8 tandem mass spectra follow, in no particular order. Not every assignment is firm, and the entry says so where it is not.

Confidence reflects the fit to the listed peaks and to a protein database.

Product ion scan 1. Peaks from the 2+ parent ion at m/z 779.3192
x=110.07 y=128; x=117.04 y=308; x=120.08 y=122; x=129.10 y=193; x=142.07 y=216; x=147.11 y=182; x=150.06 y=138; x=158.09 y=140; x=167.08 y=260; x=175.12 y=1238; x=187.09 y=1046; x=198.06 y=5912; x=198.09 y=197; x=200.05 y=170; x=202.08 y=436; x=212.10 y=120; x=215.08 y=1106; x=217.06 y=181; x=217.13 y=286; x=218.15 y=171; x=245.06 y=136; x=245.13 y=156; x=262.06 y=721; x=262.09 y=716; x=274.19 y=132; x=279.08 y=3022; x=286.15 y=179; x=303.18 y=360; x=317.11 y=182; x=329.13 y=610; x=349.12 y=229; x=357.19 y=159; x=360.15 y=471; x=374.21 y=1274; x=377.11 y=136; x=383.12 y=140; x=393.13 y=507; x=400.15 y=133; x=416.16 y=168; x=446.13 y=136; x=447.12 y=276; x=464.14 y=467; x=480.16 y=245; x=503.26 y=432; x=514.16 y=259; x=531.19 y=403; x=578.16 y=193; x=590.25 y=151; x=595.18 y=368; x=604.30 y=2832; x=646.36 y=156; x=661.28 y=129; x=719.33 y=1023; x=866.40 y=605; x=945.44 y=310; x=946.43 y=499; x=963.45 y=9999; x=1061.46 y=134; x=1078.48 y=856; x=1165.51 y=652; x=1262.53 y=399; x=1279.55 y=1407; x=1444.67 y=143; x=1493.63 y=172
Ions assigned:
y1 +R: 175.12
y2 +Q: 303.18
y3 +A: 374.21
y4 +E: 503.26
y5 +T: 604.30
y6 +D: 719.33
y7 +F: 866.40
y8 +P: 963.45
y9 +D: 1078.48
y10 +S: 1165.51
y11 +N: 1279.55
b2 +MM[+15.9949]: 279.08
b3 +N: 393.13
b4 +S: 480.16
b5 +D: 595.18
y1-17: 158.09
y2-17: 286.15
y3-17: 357.19
y8-18: 945.44
y8-17: 946.43
y9-17: 1061.46
y11-17: 1262.53
b2-64: 215.08
b3-64: 329.13
b4-64: 416.16
b5-64: 531.19
b5-17: 578.16
internal NS: 202.08
internal PF-28: 217.13
internal PF: 245.13
internal M[+15.9949]N: 262.09
internal NSD: 317.11
internal M[+15.9949]NS: 349.12
internal DPF: 360.15
internal M[+15.9949]NSD: 464.14
internal PFDTE: 590.25
internal PFDTEA: 661.28
immonium F: 120.08
First choice: MM[+15.9949]NSDPFDTEAQR 80%; alternatively M[+15.9949]MNSDPFDTEAQR 20%

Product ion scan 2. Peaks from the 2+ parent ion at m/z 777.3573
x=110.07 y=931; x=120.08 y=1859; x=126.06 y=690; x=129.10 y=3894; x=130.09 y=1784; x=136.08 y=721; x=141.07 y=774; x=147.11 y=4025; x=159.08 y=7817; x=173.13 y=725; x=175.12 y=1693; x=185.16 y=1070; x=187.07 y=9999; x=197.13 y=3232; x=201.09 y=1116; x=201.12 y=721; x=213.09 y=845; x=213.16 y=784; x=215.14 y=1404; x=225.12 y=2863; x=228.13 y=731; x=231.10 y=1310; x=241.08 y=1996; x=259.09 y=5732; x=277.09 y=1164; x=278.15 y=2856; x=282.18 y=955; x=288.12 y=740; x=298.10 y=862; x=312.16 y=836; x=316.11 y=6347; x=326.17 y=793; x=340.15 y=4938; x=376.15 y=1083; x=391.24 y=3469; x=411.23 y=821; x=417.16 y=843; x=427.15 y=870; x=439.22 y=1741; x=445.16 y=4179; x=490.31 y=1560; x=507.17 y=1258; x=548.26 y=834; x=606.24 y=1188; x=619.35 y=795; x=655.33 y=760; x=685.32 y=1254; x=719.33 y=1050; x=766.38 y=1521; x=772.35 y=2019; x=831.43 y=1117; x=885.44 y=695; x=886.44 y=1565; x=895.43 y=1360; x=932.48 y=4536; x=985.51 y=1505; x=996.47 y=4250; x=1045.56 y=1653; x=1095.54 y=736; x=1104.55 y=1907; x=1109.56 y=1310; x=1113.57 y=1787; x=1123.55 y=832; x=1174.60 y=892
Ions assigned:
y1 +K: 147.11
y2 +M: 278.15
y3 +L: 391.24
y4 +V: 490.31
y5 +E: 619.35
y6 +M[+15.9949]: 766.38
y7 +E: 895.43
y8 +T: 996.47
y9 +I: 1109.56
b2 +DA: 187.07
b3 +E: 316.11
b4 +E: 445.16
y1-18: 129.10
y1-17: 130.09
y7-64: 831.43
y8-64: 932.48
y9-64: 1045.56
y10-64: 1174.60
b3-18: 298.10
b4-18: 427.15
a2: 159.08
a3: 288.12
a4: 417.16
internal VL-28: 185.16
internal IT-18: 197.13
internal AE: 201.09
internal TE-18: 213.09
internal VL: 213.16
internal IT: 215.14
internal TE: 231.10
internal EE-18: 241.08
internal EE: 259.09
internal EM[+15.9949]: 277.09
internal M[+15.9949]EV: 376.15
internal TEM[+15.9949]E: 507.17
First choice: DAEEITEM[+15.9949]EVLMK 99%
Molecular formula: C64H108N14O26S2

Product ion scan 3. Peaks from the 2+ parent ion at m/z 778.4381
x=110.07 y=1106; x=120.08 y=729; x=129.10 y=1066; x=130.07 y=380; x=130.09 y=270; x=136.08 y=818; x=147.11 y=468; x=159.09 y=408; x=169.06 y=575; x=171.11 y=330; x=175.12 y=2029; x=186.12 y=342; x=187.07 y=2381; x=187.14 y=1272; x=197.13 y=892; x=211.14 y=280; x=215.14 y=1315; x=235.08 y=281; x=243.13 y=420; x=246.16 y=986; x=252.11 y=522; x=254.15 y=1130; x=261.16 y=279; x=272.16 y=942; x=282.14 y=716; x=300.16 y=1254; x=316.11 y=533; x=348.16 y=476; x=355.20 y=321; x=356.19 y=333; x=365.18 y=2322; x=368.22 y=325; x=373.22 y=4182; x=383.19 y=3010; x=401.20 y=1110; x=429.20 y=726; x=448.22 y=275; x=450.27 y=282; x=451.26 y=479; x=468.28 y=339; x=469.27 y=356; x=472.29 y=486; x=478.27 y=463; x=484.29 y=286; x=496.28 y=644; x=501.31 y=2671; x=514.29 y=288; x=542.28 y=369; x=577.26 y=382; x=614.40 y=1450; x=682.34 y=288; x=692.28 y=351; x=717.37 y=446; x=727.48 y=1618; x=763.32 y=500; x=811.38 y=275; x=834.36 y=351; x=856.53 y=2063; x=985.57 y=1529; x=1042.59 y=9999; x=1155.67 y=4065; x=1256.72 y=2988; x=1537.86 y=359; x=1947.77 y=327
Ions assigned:
y1 +R: 175.12
y3 +PT: 373.22
y4 +K: 501.31
y5 +I: 614.40
y6 +L: 727.48
y7 +E: 856.53
y8 +E: 985.57
y9 +G: 1042.59
y10 +L: 1155.67
y11 +T: 1256.72
b2 +EG: 187.07
b3 +L: 300.16
b4 +T: 401.20
b5 +L: 514.29
y3-17: 356.19
y4-17: 484.29
b2-18: 169.06
b3-18: 282.14
b4-18: 383.19
b5-18: 496.28
b7-18: 682.34
b8-18: 811.38
a3: 272.16
internal GL: 171.11
internal LT-28: 187.14
internal LT-18: 197.13
internal LT: 215.14
internal EL: 243.13
internal GEE: 316.11
internal LGEE: 429.20
First choice: EGLTLGEELIKPTR 99%
Molecular formula: C68H118N18O23

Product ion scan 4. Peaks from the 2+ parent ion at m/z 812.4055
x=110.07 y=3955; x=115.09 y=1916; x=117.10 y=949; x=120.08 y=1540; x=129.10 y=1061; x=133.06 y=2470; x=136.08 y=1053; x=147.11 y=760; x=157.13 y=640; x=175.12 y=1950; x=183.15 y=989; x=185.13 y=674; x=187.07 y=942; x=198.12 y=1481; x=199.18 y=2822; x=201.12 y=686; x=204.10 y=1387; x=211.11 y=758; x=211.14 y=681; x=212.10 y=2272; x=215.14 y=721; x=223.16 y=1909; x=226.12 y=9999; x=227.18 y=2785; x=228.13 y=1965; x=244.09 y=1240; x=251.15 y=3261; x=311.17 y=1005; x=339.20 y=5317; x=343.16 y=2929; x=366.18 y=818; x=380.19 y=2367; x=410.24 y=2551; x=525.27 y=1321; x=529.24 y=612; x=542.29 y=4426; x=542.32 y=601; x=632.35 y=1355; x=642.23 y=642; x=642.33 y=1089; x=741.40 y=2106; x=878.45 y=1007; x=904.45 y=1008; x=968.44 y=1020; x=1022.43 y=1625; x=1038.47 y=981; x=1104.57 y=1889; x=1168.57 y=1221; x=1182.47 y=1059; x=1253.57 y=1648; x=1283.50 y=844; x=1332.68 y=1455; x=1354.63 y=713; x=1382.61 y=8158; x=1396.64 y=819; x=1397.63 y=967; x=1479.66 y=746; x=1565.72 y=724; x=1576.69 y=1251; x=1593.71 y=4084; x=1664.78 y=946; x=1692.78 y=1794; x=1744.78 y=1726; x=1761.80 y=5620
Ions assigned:
y1 +R: 175.12
y7: 968.44
y9 +SI: 1168.57
b2 +VQ: 228.13
b3 +D: 343.16
y7-64: 904.45
y9-64: 1104.57
y11-64: 1332.68
b2-17: 211.11
b5-18: 525.27
immonium F: 120.08
First choice: VQDISIEQFM[+15.9949]EIR 90%
Molecular formula: C70H114N18O24S

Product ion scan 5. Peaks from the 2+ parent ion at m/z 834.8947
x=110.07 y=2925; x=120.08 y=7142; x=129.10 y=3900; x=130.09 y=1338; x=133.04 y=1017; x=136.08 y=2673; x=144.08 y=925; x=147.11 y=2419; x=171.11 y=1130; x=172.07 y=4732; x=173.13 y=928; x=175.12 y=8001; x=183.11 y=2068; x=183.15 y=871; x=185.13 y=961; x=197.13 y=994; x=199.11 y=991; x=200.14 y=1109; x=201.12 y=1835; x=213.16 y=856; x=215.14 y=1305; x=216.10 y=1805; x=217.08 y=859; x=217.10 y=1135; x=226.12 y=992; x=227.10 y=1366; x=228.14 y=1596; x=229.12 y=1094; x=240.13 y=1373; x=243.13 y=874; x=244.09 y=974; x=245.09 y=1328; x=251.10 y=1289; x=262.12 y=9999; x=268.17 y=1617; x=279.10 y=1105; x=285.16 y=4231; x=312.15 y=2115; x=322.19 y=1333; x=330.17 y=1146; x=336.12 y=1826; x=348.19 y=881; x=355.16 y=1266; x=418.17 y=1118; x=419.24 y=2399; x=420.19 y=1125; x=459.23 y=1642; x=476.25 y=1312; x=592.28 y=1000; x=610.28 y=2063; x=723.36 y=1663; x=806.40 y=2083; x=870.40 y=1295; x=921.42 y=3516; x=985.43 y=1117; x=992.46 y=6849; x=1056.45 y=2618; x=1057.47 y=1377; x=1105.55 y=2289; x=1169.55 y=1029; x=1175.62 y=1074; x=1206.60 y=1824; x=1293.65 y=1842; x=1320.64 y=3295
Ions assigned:
y1 +R: 175.12
y2 +F: 322.19
y4 +C[+57.0215]Q: 610.28
y5 +I: 723.36
y6 +M[+15.9949]: 870.40
y7 +D: 985.43
y8 +A: 1056.45
y9 +L: 1169.55
b2 +NG: 172.07
b3 +L: 285.16
y7-64: 921.42
y8-64: 992.46
y9-64: 1105.55
y11-64: 1320.64
a2: 144.08
immonium F: 120.08
immonium C(cam): 133.04
First choice: NGLNTLADM[+15.9949]IC[+57.0215]QFR 99%
Molecular formula: C69H113N21O23S2

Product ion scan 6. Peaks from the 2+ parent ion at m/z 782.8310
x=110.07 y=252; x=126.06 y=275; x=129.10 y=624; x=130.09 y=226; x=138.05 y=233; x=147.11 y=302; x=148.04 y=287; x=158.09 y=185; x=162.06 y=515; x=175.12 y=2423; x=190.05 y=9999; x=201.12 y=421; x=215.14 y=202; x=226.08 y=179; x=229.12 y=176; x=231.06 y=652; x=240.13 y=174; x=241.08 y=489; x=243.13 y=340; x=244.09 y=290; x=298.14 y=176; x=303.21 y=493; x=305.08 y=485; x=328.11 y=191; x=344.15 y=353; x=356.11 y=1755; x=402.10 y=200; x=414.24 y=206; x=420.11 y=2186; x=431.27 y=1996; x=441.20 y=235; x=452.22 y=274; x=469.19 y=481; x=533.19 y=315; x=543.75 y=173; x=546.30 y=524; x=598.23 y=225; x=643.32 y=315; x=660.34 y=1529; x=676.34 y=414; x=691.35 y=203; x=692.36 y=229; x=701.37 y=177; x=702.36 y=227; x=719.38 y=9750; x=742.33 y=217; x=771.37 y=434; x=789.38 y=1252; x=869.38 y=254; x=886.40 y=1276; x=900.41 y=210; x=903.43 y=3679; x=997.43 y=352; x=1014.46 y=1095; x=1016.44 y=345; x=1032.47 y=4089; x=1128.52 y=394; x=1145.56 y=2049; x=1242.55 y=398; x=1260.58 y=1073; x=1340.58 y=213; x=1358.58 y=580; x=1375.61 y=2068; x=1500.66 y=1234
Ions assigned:
y1 +R: 175.12
y2 +K: 303.21
y3 +Q: 431.27
y4 +D: 546.30
y5 +N: 660.34
y6 +E: 789.38
y7 +N: 903.43
y7^2+: 452.22
y8 +E: 1032.47
y9 +L: 1145.56
y10 +D: 1260.58
y11 +D: 1375.61
b1 +[+42.0106]-M[+15.9949]: 190.05
b2 +D: 305.08
b3 +D: 420.11
b4 +L: 533.19
y1-17: 158.09
y3-17: 414.24
y5-17: 643.32
y6-18: 771.37
y7-17: 886.40
y8-18: 1014.46
y9-17: 1128.52
y11-17: 1358.58
b2-64: 241.08
b3-64: 356.11
b3-18: 402.10
b4-64: 469.19
b5-64: 598.23
a1: 162.06
internal DL-28: 201.12
internal LE-28: 215.14
internal EN-18: 226.08
internal DL: 229.12
internal DD: 231.06
internal LE: 243.13
internal EN: 244.09
internal DDL: 344.15
First choice: [+42.0106]-M[+15.9949]DDLENENDQKR 99%
Molecular formula: C60H97N19O28S

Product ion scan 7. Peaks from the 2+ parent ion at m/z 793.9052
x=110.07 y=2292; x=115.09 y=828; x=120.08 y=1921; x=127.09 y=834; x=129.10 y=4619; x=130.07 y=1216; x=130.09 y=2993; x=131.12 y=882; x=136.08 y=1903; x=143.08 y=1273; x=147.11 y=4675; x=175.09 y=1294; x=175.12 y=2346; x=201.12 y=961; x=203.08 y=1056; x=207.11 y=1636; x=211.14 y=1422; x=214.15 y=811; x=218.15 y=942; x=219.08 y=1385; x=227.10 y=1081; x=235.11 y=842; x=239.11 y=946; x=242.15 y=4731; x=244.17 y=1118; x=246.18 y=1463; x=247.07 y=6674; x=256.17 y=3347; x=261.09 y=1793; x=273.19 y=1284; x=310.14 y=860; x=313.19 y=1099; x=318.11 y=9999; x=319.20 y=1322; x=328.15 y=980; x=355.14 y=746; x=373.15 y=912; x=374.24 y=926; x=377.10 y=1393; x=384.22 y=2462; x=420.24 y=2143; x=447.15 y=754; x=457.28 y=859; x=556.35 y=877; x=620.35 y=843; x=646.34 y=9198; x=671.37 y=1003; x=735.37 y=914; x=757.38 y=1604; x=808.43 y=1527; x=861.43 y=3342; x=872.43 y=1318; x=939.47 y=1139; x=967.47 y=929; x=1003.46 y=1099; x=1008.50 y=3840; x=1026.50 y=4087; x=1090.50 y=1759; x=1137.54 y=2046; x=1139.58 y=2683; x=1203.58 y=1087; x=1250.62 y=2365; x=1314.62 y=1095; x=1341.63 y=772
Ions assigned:
y1 +K: 147.11
y2 +V: 246.18
y4 +GA: 374.24
y6 +VM[+15.9949]: 620.35
y7 +D: 735.37
y8 +H: 872.43
y9 +M: 1003.46
y10 +S: 1090.50
y11 +L: 1203.58
b2 +AA: 143.08
b3 +I: 256.17
b4 +Q: 384.22
b9: 967.47
b13: 1341.63
y1-18: 129.10
y1-17: 130.09
y5-64: 457.28
y6-64: 556.35
y7-64: 671.37
y8-64: 808.43
y10-64: 1026.50
y12-17: 1314.62
a2: 115.09
a9: 939.47
internal AIQ: 313.19
immonium H: 110.07
First choice: AAIQLSMHDVM[+15.9949]GAVK 99%
Molecular formula: C67H115N19O21S2

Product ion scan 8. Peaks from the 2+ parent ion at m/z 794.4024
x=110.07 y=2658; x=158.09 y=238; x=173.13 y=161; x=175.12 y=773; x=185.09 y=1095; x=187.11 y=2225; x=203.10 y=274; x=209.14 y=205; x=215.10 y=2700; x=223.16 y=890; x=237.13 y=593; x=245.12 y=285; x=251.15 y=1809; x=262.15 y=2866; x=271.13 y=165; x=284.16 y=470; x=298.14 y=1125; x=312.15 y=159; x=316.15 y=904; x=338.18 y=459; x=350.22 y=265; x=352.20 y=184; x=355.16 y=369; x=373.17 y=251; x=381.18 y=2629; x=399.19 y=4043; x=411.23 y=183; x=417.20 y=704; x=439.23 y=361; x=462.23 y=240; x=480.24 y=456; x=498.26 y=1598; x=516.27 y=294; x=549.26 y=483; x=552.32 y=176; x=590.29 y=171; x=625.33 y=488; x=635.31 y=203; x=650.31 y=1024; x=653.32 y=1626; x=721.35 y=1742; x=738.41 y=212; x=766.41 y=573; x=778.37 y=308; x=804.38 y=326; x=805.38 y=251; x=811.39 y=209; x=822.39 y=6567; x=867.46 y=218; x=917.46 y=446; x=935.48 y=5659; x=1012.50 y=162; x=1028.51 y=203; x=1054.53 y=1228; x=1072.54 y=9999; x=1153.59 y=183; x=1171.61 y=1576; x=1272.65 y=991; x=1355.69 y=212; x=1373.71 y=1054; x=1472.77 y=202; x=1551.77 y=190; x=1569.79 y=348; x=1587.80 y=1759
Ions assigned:
y1 +R: 175.12
y2 +S: 262.15
y4 +AE: 462.23
y5 +S: 549.26
y6 +T: 650.31
y7 +A: 721.35
y8 +T: 822.39
y9 +L: 935.48
y10 +H: 1072.54
y11 +V: 1171.61
y12 +T: 1272.65
y13 +T: 1373.71
y14 +V: 1472.77
b2 +DV: 215.10
b3 +T: 316.15
b4 +T: 417.20
b5 +V: 516.27
b6 +H: 653.32
b7 +L: 766.41
b8 +T: 867.46
y1-17: 158.09
y2-17: 245.12
y8-18: 804.38
y8-17: 805.38
y9-18: 917.46
y10-18: 1054.53
y11-18: 1153.59
y13-18: 1355.69
b3-18: 298.14
b4-18: 399.19
b5-18: 498.26
b6-18: 635.31
a2: 187.11
a6: 625.33
a7: 738.41
p: 1587.80
internal TT-18: 185.09
internal TT: 203.10
internal VH-28: 209.14
internal HL-28: 223.16
internal VH: 237.13
internal HL: 251.15
internal TVH: 338.18
internal VHL: 350.22
internal HLT: 352.20
internal TTVH: 439.23
immonium H: 110.07
First choice: DVTTVHLTATSAESR 99%
Molecular formula: C65H110N20O26
Taxon: Spodoptera frugiperda

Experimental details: Organisms in this study: Spodoptera frugiperda and Trichoplusia ni. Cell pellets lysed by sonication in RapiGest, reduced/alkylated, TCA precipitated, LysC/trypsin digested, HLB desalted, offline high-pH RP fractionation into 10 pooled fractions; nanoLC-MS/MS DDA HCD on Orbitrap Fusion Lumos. Peptides were generated by digestion with trypsin. Multiply charged fragments may be listed at their singly charged m/z, since the data were charge-deconvoluted.